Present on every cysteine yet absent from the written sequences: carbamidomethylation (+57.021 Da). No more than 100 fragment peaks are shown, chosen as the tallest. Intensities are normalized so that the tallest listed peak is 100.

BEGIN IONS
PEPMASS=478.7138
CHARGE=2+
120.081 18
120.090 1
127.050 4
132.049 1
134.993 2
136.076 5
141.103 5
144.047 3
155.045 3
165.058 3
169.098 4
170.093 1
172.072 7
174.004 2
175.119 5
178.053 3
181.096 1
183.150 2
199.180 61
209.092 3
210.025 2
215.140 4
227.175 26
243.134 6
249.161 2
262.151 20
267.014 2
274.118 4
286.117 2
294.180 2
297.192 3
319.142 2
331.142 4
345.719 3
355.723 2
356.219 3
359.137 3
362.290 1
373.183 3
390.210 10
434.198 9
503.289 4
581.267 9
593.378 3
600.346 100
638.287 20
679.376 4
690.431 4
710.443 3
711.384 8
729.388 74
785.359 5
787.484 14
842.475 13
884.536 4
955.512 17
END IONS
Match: GNFGFGDSR
Match probability: 0.99
Modifications: none | Chemical formula: C41H57N13O14 | Bond coverage: 6 of 8 | Stretches of unproven order: G1-N2, G6-D7
Annotation:
- imm F, 120.081
- b2-NH3, 155.045
- b2, 172.072
- y1, 175.119
- y4-NH3++, 209.092
- y2, 262.151
- b3, 319.142
- b4-NH3, 359.137
- y4, 434.198
- y5, 581.267
- y6, 638.287
- y7, 785.359

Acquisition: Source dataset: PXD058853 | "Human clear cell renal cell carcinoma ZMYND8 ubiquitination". The origin of the sample is Homo sapiens. Recorded for this sample: strain: HEK293T; material: cell lysate immunoprecipitate; genotype: overexpression of tagged ZMYND8, ubiquitin and SPOP. The peptides come from proteins digested with trypsin. For these measurements the instrument was LTQ Orbitrap Elite. The software merged each recognised isotope cluster into one peak at charge 1.